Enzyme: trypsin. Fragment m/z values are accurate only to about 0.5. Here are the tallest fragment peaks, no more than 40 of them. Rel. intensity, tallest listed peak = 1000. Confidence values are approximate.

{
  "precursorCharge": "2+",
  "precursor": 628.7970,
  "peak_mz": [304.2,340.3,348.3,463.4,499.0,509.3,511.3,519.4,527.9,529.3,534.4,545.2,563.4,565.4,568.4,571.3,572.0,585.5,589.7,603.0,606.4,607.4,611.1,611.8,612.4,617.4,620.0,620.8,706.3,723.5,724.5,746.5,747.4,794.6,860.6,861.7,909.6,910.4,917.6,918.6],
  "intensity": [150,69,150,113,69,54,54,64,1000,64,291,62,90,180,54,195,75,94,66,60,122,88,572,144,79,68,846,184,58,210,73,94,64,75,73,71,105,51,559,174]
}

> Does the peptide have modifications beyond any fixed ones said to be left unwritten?
No, there is none to report.

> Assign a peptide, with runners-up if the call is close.
* DSHGNLVADNSK (0.99)

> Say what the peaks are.
348.3 -> y(3) +NSK, 463.4 -> y(4) +D, 534.4 -> y(5) +A, 746.5 -> y(7) +LV, 860.6 -> y(8) +N, 917.6 -> y(9) +G, 527.9 -> y(10)²⁺ +H, 340.3 -> b(3) +DSH, 511.3 -> b(5) +GN, 723.5 -> b(7) +LV, 794.6 -> b(8) +A, 909.6 -> b(9) +D, 606.4 -> b(6)-H2O, 620.0 -> parent-H2O²⁺, 724.5 -> b(7) 13C, 910.4 -> b(9) 13C, 918.6 -> y(9) 13C

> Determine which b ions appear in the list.
b3, b5, b7, b8 and b9.